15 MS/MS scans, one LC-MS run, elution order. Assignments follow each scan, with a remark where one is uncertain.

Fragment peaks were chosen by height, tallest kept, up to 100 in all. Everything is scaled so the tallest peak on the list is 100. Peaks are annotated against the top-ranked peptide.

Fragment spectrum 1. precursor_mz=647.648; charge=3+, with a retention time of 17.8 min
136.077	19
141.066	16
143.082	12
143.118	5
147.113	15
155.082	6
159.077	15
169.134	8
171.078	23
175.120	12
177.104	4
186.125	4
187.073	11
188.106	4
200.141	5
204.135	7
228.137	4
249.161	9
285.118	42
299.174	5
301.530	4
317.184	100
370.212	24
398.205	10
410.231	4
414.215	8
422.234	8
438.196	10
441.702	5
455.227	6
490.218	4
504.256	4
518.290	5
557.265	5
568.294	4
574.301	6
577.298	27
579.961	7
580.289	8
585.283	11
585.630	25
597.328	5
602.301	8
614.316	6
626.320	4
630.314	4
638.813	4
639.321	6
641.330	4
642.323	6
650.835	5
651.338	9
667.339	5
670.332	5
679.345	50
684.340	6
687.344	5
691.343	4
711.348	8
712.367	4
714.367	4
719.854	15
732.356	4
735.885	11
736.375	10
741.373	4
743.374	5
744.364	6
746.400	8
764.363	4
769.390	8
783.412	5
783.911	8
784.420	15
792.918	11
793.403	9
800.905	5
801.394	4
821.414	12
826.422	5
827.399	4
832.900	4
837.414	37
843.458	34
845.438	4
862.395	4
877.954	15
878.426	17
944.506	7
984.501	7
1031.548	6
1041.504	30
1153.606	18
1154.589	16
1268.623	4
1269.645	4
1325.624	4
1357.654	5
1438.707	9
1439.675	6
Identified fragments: y1 +R (175.120); y4 +ETL (518.290); y6 +VE (746.400); y7 +P (843.458); y7^2+ (422.234); y8 +T (944.506); y9 +S (1031.548); y11^2+ +DH (642.323); y13^2+ +M(ox)P (764.363); y14^2+ +H (832.900); b3 +YLH (414.215); y3-H2O^2+ (186.125); y5-NH3 (630.314); y7-NH3 (826.422); b8-H2O^2+ (490.218); a2 (249.161); Y immonium (136.077)
Match: YLHM(ox)PDHSTPVEETLR
Posterior probability: 0.60
Not ruled out: YLHMP(ox)DHSTPVEETLR, probability 0.25
The peaks do not settle the modification site.

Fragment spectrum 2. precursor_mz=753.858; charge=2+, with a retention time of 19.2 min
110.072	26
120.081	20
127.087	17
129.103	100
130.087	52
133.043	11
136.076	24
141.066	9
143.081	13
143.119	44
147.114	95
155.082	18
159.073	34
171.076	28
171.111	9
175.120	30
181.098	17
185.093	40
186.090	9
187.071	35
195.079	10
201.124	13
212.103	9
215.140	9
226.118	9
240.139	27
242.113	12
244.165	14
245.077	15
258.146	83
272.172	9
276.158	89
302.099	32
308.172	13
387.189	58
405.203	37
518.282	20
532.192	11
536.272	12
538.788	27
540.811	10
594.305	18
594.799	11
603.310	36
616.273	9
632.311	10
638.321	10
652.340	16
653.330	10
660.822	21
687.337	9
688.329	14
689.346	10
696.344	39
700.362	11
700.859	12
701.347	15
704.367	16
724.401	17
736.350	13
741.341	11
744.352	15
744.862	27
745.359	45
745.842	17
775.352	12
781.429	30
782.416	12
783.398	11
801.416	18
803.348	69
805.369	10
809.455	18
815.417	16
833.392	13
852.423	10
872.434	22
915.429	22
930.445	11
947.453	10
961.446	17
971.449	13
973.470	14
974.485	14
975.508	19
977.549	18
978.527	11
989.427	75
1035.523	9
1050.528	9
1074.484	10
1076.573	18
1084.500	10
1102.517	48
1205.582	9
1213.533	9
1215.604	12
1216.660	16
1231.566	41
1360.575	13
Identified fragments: y1 +K (147.114); y2 +E (276.158); y3 +E (405.203); y4 +I (518.282); y5 +W (704.367); y6 +E (833.392); y7 +K(me) (975.508); y8 +T (1076.573); y8^2+ (538.788); y9^2+ +E (603.310); y10^2+ +D (660.822); y11^2+ +A (696.344); b2 +DA (187.071); b3 +D (302.099); b5 +ET (532.192); b7 +K(me)E (803.348); b8 +W (989.427); b9 +I (1102.517); b10 +E (1231.566); b10^2+ (616.273); b11 +E (1360.575); y1-H2O (129.103); y1-NH3 (130.087); y2-H2O (258.146); y3-H2O (387.189); y5-NH3 (687.337); y9-H2O^2+ (594.305); y9-NH3^2+ (594.799); b9-H2O (1084.500); b10-H2O (1213.533); a2 (159.073); a7 (775.352); precursor-H2O^2+ (744.862); int TK(me) (244.165); int DE (245.077); precursor-H2O^2+ iso1 (745.359)
Match: DADETK(me)EWIEEK
Posterior probability: 0.65
Not ruled out: DADETKE(me)WIEEK, probability 0.25
The peaks do not settle the modification site.

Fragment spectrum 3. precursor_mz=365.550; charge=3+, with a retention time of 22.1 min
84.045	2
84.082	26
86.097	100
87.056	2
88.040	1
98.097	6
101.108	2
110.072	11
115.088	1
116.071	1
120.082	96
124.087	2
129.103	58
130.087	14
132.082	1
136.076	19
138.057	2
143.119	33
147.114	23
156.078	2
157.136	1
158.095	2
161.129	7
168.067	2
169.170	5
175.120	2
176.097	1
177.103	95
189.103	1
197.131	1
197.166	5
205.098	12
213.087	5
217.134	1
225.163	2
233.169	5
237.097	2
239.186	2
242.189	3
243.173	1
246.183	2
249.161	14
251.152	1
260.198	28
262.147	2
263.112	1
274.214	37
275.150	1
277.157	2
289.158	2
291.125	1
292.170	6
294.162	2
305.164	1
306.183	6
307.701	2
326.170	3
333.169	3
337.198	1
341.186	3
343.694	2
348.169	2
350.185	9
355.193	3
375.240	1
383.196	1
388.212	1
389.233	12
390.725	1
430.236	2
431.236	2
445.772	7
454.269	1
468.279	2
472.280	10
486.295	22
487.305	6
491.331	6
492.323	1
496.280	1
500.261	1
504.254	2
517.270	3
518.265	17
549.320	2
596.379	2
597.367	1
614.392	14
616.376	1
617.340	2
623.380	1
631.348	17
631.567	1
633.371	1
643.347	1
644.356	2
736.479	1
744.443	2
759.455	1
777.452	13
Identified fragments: none made
Match: none found

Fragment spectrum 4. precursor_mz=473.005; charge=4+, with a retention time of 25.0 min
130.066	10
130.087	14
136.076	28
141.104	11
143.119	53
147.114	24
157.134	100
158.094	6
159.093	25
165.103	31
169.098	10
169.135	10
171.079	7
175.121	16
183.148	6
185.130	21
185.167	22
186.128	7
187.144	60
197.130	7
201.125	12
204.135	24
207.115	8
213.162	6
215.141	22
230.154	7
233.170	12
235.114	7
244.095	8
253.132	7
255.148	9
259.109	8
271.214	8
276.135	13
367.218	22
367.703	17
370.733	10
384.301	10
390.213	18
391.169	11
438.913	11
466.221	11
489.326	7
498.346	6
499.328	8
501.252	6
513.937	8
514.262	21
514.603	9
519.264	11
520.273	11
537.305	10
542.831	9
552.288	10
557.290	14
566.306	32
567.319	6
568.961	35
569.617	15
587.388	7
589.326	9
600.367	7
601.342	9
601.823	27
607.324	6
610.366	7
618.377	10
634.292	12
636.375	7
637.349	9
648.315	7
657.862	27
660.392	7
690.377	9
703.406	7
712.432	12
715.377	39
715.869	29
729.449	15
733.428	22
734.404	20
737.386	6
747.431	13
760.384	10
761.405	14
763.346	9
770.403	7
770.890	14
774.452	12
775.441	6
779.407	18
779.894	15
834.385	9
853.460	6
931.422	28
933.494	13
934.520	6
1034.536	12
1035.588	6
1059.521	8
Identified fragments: y1 +K (147.114); y2 +G (204.135); y3 +W (390.213); y4 +E (519.264); y5 +D (634.292); y8 +PAE (931.422); y8^2+ (466.221); y9 +K (1059.521); y11^2+ +IK(me) (657.862); y11^3+ (438.913); y12^2+ +D (715.377); y13^2+ +Q (779.407); y14^3+ +F (568.961); b2 +AL (185.130); y1-NH3 (130.087); y4-H2O (501.252); y13-H2O^2+ (770.403); y13-NH3^2+ (770.890); a2 (157.134); int IK(me)K (384.301); int DIK(me)K (499.328); W immonium (159.093)
Match: ALFQDIK(me)KPAEDEWGK
Posterior probability: 0.70
Not ruled out: ALFQDIKK(me)PAEDEWGK, probability 0.15
The peaks do not settle the modification site.

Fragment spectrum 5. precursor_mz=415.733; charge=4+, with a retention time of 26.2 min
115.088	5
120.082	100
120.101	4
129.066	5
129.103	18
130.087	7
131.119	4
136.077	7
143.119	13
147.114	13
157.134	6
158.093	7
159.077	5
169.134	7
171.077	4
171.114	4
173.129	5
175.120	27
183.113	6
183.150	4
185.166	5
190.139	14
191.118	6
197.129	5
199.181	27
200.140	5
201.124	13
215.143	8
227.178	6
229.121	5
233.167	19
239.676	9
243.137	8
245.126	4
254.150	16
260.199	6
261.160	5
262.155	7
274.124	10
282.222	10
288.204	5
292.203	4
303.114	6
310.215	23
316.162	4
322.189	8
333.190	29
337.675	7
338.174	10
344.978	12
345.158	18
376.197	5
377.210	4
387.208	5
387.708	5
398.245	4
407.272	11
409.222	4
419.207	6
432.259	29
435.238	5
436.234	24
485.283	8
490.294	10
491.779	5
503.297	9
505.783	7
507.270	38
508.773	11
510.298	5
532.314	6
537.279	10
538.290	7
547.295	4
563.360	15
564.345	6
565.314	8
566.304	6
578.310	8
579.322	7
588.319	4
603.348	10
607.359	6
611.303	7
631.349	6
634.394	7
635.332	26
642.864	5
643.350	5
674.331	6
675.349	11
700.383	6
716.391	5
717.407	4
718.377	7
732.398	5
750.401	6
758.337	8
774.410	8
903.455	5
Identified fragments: y1 +R (175.120); y2 +S (262.155); y3 +A (333.190); y4 +V (432.259); y5 +A (503.297); y9^2+ (510.298); y11^2+ +GH (607.359); y12^2+ +A (642.864); y13^2+ +D (700.383); b2 +FL (261.160); b9^2+ (505.783); b10^2+ +F (579.322); y1-NH3 (158.093); y2-NH3 (245.126); y3-NH3 (316.162); y5-H2O (485.283); a2 (233.167); F immonium (120.082)
Match: FLDAGHK(me)LNFAVASR
Posterior probability: 0.80

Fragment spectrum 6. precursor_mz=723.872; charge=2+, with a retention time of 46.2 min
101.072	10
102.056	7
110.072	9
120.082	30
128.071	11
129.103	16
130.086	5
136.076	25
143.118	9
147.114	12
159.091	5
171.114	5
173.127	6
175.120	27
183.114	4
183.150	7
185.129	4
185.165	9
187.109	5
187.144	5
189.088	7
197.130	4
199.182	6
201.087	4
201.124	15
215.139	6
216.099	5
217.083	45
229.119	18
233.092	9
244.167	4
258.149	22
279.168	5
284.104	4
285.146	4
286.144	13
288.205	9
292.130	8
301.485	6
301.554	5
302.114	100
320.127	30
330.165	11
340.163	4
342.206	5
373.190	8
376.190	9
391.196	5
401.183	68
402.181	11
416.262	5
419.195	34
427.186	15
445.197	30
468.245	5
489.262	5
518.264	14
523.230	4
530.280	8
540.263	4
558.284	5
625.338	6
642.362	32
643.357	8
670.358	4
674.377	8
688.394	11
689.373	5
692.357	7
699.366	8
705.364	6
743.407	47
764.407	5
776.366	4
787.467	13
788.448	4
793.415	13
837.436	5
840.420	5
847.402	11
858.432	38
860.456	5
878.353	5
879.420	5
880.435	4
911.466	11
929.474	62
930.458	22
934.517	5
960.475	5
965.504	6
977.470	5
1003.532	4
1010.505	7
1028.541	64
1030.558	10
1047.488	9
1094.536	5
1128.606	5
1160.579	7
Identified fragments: y1 +R (175.120); y3 +LQ (416.262); y5 +PE (642.362); y6 +T (743.407); y7 +D (858.432); y8 +A (929.474); y9 +V (1028.541); b2 +(fo)-GF (233.092); b3 +S (320.127); b4 +V (419.195); b5 +V (518.264); y5-NH3 (625.338); y7-H2O (840.420); y8-H2O (911.466); b3-H2O (302.114); b4-H2O (401.183); a3 (292.130); int VA-CO (143.118); int VA (171.114); int SV (187.109); int DT-CO (189.088); int DT (217.083); int PELQ (468.245); Q immonium (101.072); E immonium (102.056); F immonium (120.082)
Match: (fo)-GFSVVADTPELQR
Posterior probability: 0.85

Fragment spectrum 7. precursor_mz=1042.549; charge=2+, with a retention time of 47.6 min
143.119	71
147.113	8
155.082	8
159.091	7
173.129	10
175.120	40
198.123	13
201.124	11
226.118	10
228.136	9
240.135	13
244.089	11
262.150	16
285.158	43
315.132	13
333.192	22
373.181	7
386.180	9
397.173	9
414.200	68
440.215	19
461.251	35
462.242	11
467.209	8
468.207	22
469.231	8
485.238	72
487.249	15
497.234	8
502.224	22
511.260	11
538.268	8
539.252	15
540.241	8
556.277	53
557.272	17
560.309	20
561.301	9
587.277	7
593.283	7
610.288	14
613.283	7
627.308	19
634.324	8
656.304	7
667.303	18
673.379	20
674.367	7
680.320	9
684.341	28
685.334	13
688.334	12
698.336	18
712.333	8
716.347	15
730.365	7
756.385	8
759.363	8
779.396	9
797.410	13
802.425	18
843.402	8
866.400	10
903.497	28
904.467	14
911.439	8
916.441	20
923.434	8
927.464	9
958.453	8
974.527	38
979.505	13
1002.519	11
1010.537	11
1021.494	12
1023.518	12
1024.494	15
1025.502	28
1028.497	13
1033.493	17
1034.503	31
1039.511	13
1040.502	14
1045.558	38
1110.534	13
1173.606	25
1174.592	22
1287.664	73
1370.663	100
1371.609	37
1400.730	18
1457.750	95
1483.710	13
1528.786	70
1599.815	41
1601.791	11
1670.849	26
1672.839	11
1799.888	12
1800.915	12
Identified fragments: y1 +R (175.120); y2 +S (262.150); y3 +A (333.192); y4 +Q (461.251); y5 +V (560.309); y8 +TEL (903.497); y9 +A (974.527); y10 +A (1045.558); y11 +Q (1173.606); y12 +N (1287.664); y13 +L (1400.730); y14 +G (1457.750); y15 +A (1528.786); y16 +A (1599.815); y17 +A (1670.849); b2 +(cam)-LN (285.158); b3 +E (414.200); b4 +A (485.238); b5 +A (556.277); b6 +A (627.308); b7 +G (684.341); b8 +L (797.410); b10 +NQ (1039.511); b11 +A (1110.534); y15-NH3^2+ (756.385); b3-NH3 (397.173); b4-NH3 (468.207); b5-H2O (538.268); b5-NH3 (539.252); b6-NH3 (610.288); b7-NH3 (667.303); b8-H2O (779.396); b10-H2O (1021.494); a1 (143.119)
Match: (cam)-LNEAAAGLNQAATELVQASR
Posterior probability: 0.25
Not ruled out: LNE(cam)AAAGLNQAATELVQASR, probability 0.10
The peaks do not settle the modification site.

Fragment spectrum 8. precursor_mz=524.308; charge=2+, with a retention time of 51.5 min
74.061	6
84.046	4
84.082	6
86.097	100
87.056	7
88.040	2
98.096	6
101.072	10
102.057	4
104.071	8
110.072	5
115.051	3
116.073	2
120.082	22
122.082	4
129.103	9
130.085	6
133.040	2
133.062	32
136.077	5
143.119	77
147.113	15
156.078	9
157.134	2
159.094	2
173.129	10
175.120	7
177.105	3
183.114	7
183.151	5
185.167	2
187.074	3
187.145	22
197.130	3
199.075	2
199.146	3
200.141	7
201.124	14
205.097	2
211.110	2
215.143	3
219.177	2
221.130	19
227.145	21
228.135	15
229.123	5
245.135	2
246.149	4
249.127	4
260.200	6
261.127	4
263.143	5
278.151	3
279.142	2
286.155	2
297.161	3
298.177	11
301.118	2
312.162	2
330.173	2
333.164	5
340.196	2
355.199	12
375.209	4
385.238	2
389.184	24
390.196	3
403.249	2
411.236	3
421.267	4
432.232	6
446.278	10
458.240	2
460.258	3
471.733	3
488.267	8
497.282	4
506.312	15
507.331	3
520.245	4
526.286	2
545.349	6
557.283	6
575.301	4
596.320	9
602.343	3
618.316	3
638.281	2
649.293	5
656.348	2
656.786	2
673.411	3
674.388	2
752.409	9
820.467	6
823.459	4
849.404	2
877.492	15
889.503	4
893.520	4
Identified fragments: y1 +K (147.113); y2 +L (260.200); y3 +W (446.278); y4 +V (545.349); y5 +Q (673.411); y6 +F (820.467); y7 +G (877.492); b2 +(cam)-LG (228.135); b3 +F (375.209); y1-H2O (129.103); y1-NH3 (130.085); a1 (143.119); a2 (200.141); Q-NH3 immonium (84.046); K-NH3 immonium (84.082); L/I immonium (86.097); Q immonium (101.072); F immonium (120.082); W immonium (159.094)
Match: (cam)-LGFQVWLK
Posterior probability: 0.70

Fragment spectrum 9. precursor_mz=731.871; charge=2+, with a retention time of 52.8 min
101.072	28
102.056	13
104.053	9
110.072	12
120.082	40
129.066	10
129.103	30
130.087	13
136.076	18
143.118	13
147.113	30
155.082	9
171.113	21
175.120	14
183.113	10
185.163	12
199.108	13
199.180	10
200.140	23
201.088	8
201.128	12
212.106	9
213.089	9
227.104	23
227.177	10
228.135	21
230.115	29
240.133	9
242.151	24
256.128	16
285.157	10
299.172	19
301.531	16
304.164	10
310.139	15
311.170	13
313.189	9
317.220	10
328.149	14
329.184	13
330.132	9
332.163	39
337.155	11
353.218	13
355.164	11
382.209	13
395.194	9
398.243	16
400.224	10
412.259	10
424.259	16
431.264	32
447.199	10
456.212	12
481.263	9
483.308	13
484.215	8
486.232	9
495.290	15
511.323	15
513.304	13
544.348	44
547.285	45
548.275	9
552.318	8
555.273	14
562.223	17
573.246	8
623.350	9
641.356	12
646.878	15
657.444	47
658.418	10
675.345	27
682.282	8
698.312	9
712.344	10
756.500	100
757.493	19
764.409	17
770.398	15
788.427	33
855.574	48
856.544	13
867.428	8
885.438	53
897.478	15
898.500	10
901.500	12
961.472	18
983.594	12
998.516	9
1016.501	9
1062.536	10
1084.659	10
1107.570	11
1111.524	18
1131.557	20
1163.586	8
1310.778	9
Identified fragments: y1 +R (175.120); y5 (547.285); y6 +Q (675.345); y7 +I (788.427); y8 +I (901.500); y10 +DD (1131.557); b3 +(fo)-GFV (332.163); b5 +DD (562.223); y9-H2O (998.516); a3 (304.164); Q immonium (101.072); F immonium (120.082)
Match: (fo)-GFVDDIIQPSSTR
Posterior probability: 0.90

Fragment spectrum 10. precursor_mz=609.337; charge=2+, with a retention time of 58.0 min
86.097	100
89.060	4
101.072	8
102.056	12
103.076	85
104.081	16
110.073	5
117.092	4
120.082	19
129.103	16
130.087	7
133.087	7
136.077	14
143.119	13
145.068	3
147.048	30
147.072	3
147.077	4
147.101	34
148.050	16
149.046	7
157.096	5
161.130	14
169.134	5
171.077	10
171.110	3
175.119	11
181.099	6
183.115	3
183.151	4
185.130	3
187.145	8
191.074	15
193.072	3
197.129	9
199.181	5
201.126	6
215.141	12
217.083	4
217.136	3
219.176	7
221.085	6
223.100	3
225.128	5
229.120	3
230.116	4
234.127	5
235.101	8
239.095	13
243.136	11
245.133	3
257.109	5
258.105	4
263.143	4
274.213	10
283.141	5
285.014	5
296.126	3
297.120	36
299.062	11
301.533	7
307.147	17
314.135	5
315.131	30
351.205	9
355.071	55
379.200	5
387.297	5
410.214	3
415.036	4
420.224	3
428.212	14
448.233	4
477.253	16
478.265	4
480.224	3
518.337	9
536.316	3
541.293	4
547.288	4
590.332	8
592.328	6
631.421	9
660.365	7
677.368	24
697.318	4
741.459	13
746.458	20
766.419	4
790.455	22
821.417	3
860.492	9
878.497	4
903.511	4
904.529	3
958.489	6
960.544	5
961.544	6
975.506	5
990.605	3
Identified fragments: y2 +C(cam)K (307.147); y3 +L (420.224); y4 +G (477.253); y5 +I (590.332); y6 +S (677.368); y7 +L (790.455); y9 +GL (960.544); b2 +(fo)-AA (171.077); b3 +S (258.105); b4 +G (315.131); b5 +L (428.212); b6 +L (541.293); y1-H2O (129.103); y1-NH3 (130.087); b4-H2O (297.120); a3 (230.116); L/I immonium (86.097); y9 iso1 (961.544)
Match: (fo)-AASGLLSIGLC(cam)K
Posterior probability: 0.90

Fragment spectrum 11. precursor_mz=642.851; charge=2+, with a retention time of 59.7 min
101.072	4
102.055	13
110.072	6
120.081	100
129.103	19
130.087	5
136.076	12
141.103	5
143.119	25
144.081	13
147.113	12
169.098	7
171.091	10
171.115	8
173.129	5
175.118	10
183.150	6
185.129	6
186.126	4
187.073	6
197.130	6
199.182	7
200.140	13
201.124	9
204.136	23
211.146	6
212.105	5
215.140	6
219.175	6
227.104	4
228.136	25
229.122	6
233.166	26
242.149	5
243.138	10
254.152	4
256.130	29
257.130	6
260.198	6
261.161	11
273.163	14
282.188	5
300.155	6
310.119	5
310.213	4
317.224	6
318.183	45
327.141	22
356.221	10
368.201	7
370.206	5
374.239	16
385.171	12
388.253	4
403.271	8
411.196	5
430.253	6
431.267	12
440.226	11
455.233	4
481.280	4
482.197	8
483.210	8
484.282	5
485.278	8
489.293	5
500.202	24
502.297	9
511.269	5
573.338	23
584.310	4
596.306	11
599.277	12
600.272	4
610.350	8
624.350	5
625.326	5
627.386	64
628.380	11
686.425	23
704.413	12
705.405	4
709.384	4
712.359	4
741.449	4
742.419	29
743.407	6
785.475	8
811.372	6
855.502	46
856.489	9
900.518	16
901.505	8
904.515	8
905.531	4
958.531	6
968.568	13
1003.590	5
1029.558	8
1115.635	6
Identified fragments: y1 +K (147.113); y2 +G (204.136); y3 +I (317.224); y4 +G (374.239); y5 +Q (502.297); y6 +A (573.338); y7 +I (686.425); y8 +V (785.475); y9 +D (900.518); y10 +E (1029.558); b2 +(fo)-NI (256.130); b3 +E (385.171); b4 +D (500.202); b5 +V (599.277); b6 +I (712.359); y1-H2O (129.103); y1-NH3 (130.087); y2-H2O (186.126); y5-NH3 (485.278); b4-H2O (482.197); a2 (228.136); Q immonium (101.072); E immonium (102.055)
Match: (fo)-NIEDVIAQGIGK
Posterior probability: 0.90

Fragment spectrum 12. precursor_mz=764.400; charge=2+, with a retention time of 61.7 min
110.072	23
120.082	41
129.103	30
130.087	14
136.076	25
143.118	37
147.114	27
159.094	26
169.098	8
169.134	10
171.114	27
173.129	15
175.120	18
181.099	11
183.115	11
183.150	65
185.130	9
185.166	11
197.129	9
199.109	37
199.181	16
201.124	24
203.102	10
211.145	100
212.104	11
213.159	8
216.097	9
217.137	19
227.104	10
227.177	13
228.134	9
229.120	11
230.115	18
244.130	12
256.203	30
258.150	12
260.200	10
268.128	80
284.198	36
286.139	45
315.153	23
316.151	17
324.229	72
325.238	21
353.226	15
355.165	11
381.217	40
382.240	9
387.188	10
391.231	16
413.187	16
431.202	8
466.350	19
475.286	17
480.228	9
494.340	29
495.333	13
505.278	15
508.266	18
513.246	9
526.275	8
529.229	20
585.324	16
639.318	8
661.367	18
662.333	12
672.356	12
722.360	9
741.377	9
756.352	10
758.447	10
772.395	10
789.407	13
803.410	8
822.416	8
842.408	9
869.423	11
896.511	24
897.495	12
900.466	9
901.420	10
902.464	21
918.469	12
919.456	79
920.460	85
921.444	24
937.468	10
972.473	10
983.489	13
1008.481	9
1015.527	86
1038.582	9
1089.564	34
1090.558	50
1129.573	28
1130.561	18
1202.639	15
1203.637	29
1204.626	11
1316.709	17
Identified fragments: y1 +K (147.114); y2 +L (260.200); y4 +SQ (475.286); y5 +W (661.367); y7 +EQ (918.469); y8 +P (1015.527); y8^2+ (508.266); y9 +N (1129.573); b2 +(fo)-GI (199.109); b3 +S (286.139); y1-H2O (129.103); y1-NH3 (130.087); y6-NH3 (772.395); y7-H2O (900.466); b2-H2O (181.099); b3-H2O (268.128); b4-H2O (381.217); a2 (171.114); a3 (258.150); int PEQ (355.165); W immonium (159.094)
Match: (fo)-GISLNPEQWSQLK
Posterior probability: 0.85

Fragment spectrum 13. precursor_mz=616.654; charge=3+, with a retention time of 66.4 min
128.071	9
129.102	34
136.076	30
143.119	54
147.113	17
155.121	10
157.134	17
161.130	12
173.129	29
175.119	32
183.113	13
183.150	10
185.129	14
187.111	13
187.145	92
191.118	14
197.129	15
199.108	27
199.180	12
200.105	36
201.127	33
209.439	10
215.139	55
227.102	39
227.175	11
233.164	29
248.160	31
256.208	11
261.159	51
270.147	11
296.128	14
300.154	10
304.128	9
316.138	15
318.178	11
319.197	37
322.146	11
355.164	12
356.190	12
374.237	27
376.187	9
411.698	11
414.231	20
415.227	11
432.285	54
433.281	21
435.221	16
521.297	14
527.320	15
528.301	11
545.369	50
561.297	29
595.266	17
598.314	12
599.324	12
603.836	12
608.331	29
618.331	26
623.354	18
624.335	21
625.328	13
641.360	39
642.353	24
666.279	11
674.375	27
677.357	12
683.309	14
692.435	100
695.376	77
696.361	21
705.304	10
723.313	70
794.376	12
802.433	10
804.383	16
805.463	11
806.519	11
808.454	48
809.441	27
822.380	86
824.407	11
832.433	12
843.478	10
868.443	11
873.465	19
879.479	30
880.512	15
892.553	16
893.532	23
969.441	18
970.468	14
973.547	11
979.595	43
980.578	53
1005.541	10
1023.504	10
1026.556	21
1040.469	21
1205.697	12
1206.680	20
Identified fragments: y1 +K (147.113); y2 +N (261.159); y3 +L (374.237); y5 +SF (608.331); y6 +S (695.376); y7 +L (808.454); y8 +A (879.479); y9 +F (1026.556); b6 (666.279); b7 +G (723.313); b8 +V (822.380); b8^2+ (411.698); b9 +F (969.441); b10 +A (1040.469); y1-H2O (129.102); y6-H2O (677.357); y12-H2O^2+ (618.331); b7-H2O (705.304); a8 (794.376); int VFA (318.178); int LSSF (435.221)
Match: N(deam)HQDVAGVFALSSFLNK
Posterior probability: 0.95

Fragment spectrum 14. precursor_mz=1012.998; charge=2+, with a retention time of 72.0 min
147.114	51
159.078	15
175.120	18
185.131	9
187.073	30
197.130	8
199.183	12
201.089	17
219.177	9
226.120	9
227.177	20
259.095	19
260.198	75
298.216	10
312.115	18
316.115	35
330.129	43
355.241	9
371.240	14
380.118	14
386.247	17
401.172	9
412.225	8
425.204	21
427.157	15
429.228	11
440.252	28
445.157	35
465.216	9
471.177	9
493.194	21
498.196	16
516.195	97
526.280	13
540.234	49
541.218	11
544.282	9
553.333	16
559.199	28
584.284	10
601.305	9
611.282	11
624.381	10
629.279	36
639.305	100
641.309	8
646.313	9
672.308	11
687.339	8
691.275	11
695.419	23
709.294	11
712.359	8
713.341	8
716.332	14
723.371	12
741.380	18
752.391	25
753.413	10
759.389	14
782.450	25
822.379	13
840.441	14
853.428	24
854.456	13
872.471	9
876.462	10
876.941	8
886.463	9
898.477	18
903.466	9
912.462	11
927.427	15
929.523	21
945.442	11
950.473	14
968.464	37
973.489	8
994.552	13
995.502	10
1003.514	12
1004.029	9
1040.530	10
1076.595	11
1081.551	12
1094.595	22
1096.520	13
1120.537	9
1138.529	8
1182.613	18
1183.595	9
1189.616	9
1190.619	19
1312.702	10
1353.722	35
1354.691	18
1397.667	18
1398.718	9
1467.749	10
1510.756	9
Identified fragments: y1 +R (175.120); y3 +PV (371.240); y6 +PLN (695.419); y7 +S (782.450); y8 +F (929.523); y9 +F (1076.595); y10 +N (1190.619); y11 +Y (1353.722); b2 +(fo)-AT (201.089); b3 +E (330.129); b5 +ND (559.199); b3-H2O (312.115)
Match: (fo)-ATENDIYNFFSPLNPVR
Posterior probability: 0.90

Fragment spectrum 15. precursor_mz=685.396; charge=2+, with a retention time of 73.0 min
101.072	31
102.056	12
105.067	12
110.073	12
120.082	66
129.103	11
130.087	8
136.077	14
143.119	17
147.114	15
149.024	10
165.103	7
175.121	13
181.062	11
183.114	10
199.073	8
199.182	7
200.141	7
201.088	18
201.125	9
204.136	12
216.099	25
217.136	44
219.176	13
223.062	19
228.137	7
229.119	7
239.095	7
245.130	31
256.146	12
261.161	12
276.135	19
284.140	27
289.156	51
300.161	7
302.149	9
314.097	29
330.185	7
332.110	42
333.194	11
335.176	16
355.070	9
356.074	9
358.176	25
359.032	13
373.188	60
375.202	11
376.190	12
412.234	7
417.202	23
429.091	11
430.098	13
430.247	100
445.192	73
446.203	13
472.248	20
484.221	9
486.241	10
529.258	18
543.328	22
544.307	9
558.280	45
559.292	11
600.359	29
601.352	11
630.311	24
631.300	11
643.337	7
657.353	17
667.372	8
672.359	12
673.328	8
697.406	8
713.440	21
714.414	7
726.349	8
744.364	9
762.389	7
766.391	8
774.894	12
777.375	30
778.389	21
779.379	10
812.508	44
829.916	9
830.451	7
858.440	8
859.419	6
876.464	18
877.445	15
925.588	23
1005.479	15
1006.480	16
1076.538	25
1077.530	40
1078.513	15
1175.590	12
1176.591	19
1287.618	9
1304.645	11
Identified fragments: y1 +K (147.114); y2 +W (333.194); y3 +P (430.247); y4 +L (543.328); y5 +G (600.359); y6 +L (713.440); y7 +V (812.508); y8 +I (925.588); b3 +(fo)-TSD (332.110); b4 +L (445.192); b5 +I (558.280); b6 +V (657.353); y1-H2O (129.103); y1-NH3 (130.087); y3-H2O (412.234); b2-H2O (199.073); b3-H2O (314.097); a1 (102.056); a4 (417.202)
Match: (fo)-TSDLIVLGLPWK
Posterior probability: 0.90

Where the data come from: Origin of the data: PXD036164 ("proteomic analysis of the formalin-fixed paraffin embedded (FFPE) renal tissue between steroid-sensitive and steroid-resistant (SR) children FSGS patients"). The sample under study is from Homo sapiens. FFPE sections deparaffinized (xylene, ethanol series), lysed/reduced/alkylated at 99°C, trypsin digested, C18 desalted; EASY-nLC 1200 C18 75 min gradient on Q Exactive HF-X, DDA, HCD. Conditions of this sample: material: kidney biopsy, formalin-fixed paraffin-embedded; clinical group: focal segmental glomerulosclerosis (children). The proteins were cleaved with trypsin. The experiment used HCD for fragmentation.